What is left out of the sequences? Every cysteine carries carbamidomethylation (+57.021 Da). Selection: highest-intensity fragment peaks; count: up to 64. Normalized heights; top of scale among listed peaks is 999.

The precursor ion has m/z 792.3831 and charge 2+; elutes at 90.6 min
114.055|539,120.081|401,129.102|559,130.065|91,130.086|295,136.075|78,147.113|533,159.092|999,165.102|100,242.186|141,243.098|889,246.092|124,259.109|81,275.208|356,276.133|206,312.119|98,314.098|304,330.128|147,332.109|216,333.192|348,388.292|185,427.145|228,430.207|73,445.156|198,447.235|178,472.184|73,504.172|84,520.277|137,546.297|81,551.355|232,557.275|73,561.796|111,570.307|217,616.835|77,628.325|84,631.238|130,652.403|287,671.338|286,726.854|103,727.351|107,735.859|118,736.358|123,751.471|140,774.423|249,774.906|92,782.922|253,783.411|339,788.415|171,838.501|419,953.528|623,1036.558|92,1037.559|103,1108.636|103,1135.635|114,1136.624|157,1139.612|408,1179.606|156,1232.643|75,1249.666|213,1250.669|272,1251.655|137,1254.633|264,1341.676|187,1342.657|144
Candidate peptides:
* (ac)-AESDWDSVTYLKK (confidence 99%)
Modified residues: acetylation on the N-terminus
Monoisotopic mass: 1582.7515 Da
Share of listed intensity explained: 67%
Protein: HTH cro/C1-type domain-containing protein (NEMVEDRAFT_v1g191780, A7SNR0)
Position in protein: 2-14
Organism: Nematostella vectensis
Order not fixed by the main ion series: none
Explained peaks:
m/z 114.055: b1
m/z 129.102: y1-H2O
m/z 130.086: y1-NH3
m/z 136.075: Imm-Y
m/z 147.113: y1
m/z 159.092: Imm-W
m/z 242.186: int. LK
m/z 243.098: b2
m/z 275.208: y2
m/z 312.119: b3-H2O
m/z 314.098: int. ESD-H2O
m/z 330.128: b3
m/z 332.109: int. ESD
m/z 388.292: y3
m/z 427.145: b4-H2O
m/z 445.156: b4
m/z 504.172: int. SDWD
m/z 551.355: y4
m/z 561.796: y9-NH3++
m/z 570.307: y9++
m/z 631.238: b5
m/z 652.403: y5
m/z 671.338: y11++
m/z 726.854: y12-H2O++
m/z 727.351: y12-NH3++
m/z 735.859: y12++
m/z 736.358: y12++ M+1
m/z 751.471: y6
m/z 838.501: y7
m/z 953.528: y8
m/z 1139.612: y9
m/z 1254.633: y10
m/z 1341.676: y11

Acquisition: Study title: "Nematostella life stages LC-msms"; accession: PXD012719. Source organism: Nematostella vectensis. The enzyme used for digestion was trypsin. Spectra were recorded on Q Exactive using HCD fragmentation.